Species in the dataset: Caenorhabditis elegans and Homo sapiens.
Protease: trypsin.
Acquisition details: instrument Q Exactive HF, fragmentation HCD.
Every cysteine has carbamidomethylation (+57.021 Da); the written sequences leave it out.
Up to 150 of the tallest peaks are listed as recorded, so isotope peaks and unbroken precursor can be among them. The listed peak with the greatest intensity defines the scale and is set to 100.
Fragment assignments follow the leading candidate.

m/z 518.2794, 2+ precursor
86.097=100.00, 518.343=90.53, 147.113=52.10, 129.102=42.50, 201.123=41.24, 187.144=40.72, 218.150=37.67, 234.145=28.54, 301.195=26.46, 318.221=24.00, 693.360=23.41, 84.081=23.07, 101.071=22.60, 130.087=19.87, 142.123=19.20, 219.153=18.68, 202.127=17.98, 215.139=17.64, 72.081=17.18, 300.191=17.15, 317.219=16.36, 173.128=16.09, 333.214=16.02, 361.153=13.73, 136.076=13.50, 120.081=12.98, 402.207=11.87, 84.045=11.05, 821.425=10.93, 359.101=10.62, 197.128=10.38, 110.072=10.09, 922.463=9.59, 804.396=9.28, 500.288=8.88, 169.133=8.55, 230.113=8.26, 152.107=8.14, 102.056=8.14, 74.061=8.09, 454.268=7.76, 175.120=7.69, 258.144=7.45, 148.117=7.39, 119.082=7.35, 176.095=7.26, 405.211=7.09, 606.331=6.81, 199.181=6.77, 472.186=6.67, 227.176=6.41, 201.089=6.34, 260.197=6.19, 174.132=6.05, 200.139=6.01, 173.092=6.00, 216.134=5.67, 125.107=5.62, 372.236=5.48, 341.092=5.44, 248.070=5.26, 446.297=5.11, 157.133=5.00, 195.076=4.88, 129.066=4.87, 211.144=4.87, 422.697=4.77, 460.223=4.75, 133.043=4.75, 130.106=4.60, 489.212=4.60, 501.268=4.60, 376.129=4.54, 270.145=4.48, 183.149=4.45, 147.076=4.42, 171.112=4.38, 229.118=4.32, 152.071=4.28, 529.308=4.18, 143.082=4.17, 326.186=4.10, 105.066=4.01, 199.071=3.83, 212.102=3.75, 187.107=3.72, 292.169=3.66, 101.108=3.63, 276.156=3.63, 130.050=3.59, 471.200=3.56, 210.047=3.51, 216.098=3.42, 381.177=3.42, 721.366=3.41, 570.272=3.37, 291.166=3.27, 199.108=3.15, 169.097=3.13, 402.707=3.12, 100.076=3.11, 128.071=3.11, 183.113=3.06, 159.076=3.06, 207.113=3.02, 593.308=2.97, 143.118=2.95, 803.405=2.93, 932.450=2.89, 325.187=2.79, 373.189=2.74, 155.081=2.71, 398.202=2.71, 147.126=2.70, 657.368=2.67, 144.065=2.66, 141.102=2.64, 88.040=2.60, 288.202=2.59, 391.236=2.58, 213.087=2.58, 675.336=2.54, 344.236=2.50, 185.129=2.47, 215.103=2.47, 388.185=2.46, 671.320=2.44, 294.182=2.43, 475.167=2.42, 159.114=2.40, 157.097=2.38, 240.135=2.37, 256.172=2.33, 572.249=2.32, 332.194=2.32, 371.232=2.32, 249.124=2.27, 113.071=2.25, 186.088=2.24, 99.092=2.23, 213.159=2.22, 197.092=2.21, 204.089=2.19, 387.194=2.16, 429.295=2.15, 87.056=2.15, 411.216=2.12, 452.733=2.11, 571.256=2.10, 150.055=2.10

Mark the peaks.
immonium V at 72.081, immonium T at 74.061, immonium Q-NH3 at 84.045, immonium K-NH3 at 84.081, immonium L/I at 86.097, immonium Q at 101.071, immonium K at 101.108, y1-H2O at 129.102, y1-NH3 at 130.087, y1-H2O 13C at 130.106, immonium C(cam) at 133.043, y1 at 147.113, y1 13C at 148.117, a2 at 187.144, b2-H2O at 197.128, b2 at 215.139, y2-H2O at 216.134, y2 at 234.145, int(LVS) at 300.191, b3-H2O at 325.187, y3 at 333.214, int(SCL) at 361.153, int(CLV) at 373.189, int(QSC) at 376.129, y7-H2O(2+) at 402.207, y7-H2O(2+) 13C at 402.707, y7(2+) at 411.216, y4 at 446.297, y8-H2O(2+) at 452.733, int(SCLV) at 460.223, int(QSCL) at 489.212, b5-H2O at 572.249, y5 at 606.331, y6 at 693.360, y7-H2O at 803.405, y7-NH3 at 804.396, y7 at 821.425, y8 at 922.463

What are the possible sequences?
LTQSCLVSK [very strong]

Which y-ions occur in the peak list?
y1, y2, y3, y4, y5, y6, y7 and y8.

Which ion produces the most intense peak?
The m/z 86.097 peak is immonium L/I, meaning the immonium ion of leucine or isoleucine.

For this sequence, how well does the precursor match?
Calc. m/z 518.2788, error +1.2 ppm.

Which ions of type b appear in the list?
b2.